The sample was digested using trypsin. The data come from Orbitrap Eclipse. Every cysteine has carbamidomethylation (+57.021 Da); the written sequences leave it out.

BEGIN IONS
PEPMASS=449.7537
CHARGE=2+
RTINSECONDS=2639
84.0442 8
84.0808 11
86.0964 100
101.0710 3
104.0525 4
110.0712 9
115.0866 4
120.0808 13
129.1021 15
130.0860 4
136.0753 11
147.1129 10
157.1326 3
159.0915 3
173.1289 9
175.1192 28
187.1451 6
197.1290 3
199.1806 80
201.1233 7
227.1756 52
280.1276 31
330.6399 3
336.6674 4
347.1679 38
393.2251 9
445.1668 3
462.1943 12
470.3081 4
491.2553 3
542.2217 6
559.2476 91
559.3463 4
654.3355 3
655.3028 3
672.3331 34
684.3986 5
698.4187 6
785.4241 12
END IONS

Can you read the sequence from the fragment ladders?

The precursor ion (m/z 449.7537, charge 2+) has a neutral mass of 897.493 Da.

Take water plus a proton (19.018) as the start and read the y series from the C-terminus:
y1 175.1192: +156.1014 = R
y3 347.1679: +172.0487 = a gap that fits D + G (order open)
y4 462.1943: +115.0264 = D
y5 559.2476: +97.0533 = P
y6 672.3331: +113.0855 = L/I
The gap from the last y ion to the whole peptide (MH+) is 226.17, which corresponds to maybe L/I + L/I

Result: [gap 226.17]LPD[gap 172.0487]R, incomplete where a mass is shown. L stands for leucine or isoleucine, which have the same mass.

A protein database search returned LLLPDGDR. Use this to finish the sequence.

Gap 226.17 -> LL (226.168)
Gap 172.0487 -> GD (172.048)
Total: 897.492 Da calculated, 897.493 Da from the precursor.

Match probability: 99%
Matched peaks: 86.10 (L/I immonium), 175.12 (y1), 199.18 (a2), 227.18 (b2), 280.13 (y5^2), 336.67 (y6^2), 347.17 (y3), 445.17 (y4-17), 462.19 (y4), 542.22 (y5-17), 559.25 (y5), 655.30 (y6-17), 672.33 (y6)